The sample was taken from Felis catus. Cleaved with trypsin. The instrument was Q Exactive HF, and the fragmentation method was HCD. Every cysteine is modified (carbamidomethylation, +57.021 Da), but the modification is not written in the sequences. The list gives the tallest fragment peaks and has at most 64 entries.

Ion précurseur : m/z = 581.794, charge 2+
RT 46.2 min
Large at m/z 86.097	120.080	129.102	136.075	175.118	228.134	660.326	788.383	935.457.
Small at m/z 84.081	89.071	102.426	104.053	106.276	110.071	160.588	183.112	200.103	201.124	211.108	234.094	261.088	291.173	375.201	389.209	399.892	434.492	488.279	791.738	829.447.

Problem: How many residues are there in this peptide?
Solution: 10 residues long.

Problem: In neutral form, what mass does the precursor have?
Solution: First m/z − 1.00728, then × 2: 1161.573 Da.

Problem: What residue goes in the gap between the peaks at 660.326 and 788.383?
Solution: The gap amounts to 128.057; the matching residue is glutamine (Q) at residue mass 128.059.

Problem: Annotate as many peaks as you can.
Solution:
immonium L/I: 86.097
immonium F: 120.080
y1: 175.118
b2-NH3: 211.108
b2: 228.134
b3: 375.201
y3: 389.209
y4: 488.279
y6: 660.326
y7: 788.383
y8: 935.457

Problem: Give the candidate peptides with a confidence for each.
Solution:
1. INFQGDVVDR	secure, 99%

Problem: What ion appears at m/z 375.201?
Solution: The signal at m/z 375.201 is annotated b3: the first 3 residues (INF), charge 1+.

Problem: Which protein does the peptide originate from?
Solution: Class II aldolase/adducin N-terminal domain-containing protein (ADD1, A0ABI7ZVS1), residues 200 to 209.

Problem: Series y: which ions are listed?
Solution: y1, y3, y4, y6, y7 and y8.